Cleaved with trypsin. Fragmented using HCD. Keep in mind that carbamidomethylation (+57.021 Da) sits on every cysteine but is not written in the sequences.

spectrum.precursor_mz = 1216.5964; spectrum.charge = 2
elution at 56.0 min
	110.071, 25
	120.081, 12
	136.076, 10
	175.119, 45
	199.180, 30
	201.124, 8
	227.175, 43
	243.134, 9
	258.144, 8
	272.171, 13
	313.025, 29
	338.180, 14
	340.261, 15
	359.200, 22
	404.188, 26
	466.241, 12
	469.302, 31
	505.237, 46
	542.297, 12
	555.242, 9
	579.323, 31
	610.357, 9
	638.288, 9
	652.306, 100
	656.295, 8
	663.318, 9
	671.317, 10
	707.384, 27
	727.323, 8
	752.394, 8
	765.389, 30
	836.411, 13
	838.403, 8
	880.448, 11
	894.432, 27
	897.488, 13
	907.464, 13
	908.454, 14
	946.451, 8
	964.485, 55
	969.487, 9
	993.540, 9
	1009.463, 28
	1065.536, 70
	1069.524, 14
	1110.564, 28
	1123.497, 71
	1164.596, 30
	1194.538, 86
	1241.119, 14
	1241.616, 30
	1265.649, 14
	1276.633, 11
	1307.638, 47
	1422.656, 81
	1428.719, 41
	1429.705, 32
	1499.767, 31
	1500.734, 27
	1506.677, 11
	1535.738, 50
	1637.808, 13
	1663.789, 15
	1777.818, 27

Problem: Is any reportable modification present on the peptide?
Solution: No, nothing to report.

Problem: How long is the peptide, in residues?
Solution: 20 amino acid residues.

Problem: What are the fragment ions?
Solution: imm. F (120.081), y(1) (175.119), a(2) (199.180), b(2) (227.175), internal-LE (243.134), b(3) (340.261), y(3) (404.188), b(4) (469.302), y(4) (505.237), internal-LLEW (542.297), y(5) (652.306), b(6)-NH3 (752.394), y(6) (765.389), b(7)-NH3 (880.448), y(7) (894.432), b(7) (897.488), b(8)-NH3 (993.540), y(8) (1009.463), y(9) (1123.497), y(10) (1194.538), y(11) (1307.638), y(12) (1422.656), y(13) (1535.738), y(14) (1663.789), y(15) (1777.818)

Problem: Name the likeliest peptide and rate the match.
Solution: LLLEWNQLDLANDEIFTNDR (90%)